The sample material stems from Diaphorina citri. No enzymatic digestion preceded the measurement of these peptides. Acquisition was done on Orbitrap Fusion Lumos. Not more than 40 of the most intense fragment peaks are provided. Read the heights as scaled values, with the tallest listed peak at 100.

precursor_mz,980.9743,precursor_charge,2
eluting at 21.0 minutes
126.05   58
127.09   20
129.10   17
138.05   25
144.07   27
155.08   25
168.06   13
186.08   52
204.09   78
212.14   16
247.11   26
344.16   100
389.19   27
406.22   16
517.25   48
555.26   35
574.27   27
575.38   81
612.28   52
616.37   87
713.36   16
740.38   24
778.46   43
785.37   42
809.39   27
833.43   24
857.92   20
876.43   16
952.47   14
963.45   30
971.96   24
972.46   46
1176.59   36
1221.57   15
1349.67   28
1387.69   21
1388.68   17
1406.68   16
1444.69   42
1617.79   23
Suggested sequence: GPPHQGPGGPPNQKGPGGPPM
Confidence in the match: 0.99
Calculated mass: 1959.9374 Da
Share of listed intensity explained: 56%
Bond coverage: 11 of 20
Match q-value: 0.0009
Protein match: Proline-rich protein 2-like (LOC103511948, A0A1S3D766)
Protein positions: 28-48
Organism: Diaphorina citri
Observed mass: 1959.934 Da
Residues whose order the peaks leave open: P3-H4, P7-G9, P10-Q13, P16-G18, P20-M21
Peak annotations: 344.16 is y3, 612.28 is y7, 517.25 is b5, 972.46 is prec-NH3++, 785.37 is b9, 1444.69 is y16, 1176.59 is y12, 555.26 is y6, 1349.67 is b14, 389.19 is b4, 809.39 is b18++, 574.27 is b6, 247.11 is y2, 155.08 is b2, 740.38 is y8, 971.96 is prec-H2O++, 1617.79 is b18, 1387.69 is y15, 127.09 is a2, 857.92 is b19++, 1388.68 is b15-H2O, 1406.68 is b15, 1221.57 is b13, 952.47 is y20++